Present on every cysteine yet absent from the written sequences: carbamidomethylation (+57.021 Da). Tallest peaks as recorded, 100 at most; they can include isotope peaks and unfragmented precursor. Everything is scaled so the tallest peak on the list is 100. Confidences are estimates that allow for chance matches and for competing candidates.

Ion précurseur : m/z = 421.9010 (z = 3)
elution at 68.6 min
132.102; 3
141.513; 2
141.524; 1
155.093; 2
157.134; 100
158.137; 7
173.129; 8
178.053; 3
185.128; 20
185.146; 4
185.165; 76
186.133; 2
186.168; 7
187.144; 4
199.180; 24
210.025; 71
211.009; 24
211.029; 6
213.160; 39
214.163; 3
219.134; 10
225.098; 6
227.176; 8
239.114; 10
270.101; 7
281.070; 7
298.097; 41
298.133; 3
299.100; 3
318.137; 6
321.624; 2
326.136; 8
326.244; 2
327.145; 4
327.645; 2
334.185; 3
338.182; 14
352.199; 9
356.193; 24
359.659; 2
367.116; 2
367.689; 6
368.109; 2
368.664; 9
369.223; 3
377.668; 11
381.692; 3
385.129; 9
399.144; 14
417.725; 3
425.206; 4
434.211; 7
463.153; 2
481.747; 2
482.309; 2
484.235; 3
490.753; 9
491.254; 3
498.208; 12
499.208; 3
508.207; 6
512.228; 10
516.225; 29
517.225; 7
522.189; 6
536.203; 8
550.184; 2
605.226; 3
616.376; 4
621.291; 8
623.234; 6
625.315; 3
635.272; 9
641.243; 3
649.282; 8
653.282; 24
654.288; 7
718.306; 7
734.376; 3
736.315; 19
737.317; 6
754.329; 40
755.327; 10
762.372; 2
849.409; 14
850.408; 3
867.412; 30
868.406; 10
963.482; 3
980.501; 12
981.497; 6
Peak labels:
338.182 y2 +YR
754.329 y6
377.668 y6++
867.412 y7 +I
434.211 y7++
980.501 y8 +L
490.753 y8++
491.254 y8++ isotope
755.327 y6 isotope
981.497 y8 isotope
First choice: VALLIGNMNYR (good, 90%)
Matched intensity: 14%
Bonds covered: 4 of 10
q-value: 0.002
Species: Homo sapiens
Residues whose order the peaks leave open: V1-L3, G6-N9, Y10-R11

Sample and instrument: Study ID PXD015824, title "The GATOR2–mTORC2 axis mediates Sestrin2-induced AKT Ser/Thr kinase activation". Taxonomy: Homo sapiens. Conditions of this sample: strain: HepG2; material: cell lysate; extract: anti-Flag pull-down; time: 24 h after adenovirus. Digestion enzyme: trypsin. Instrument used: Orbitrap Fusion. Fragmentation used: HCD.